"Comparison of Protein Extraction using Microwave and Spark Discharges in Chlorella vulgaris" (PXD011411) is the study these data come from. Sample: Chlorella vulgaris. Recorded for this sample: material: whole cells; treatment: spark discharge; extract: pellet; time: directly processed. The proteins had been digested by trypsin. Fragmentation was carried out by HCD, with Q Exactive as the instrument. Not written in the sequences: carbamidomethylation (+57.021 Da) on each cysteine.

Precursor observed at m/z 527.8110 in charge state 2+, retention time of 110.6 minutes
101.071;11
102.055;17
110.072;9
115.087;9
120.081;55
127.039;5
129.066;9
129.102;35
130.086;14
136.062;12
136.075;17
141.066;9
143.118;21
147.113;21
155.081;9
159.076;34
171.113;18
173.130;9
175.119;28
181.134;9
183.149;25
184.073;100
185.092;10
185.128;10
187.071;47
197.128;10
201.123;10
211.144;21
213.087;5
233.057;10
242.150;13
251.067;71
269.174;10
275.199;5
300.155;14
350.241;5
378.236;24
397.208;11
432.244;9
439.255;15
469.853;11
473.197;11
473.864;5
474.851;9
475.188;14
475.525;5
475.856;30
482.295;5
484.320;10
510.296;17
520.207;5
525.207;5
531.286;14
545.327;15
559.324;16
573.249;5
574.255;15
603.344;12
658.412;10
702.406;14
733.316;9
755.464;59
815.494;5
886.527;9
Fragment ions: 147.113 y1, 432.244 y4, 545.327 y5, 658.412 y6, 755.464 y7, 378.236 y7^2+, 187.071 b2, 300.155 b3, 397.208 b4, 510.296 b5, 129.102 y1-18, 130.086 y1-17, 159.076 a2, 482.295 a5, 439.255 internal PLLD
Shortlist:
1. DALPLLDAVK 0.99
Theoretical neutral mass: 1053.6070 Da | Precursor error: +0.4 ppm | Bond coverage: 6 of 9 | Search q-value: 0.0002 | Protein match: beta-galactosidase (D9Q98_002644, A0A9D4YZ15) | Protein positions: 402-411 | Taxon: Chlorella vulgaris | Residues whose order the peaks leave open: D1-A2, D7-V9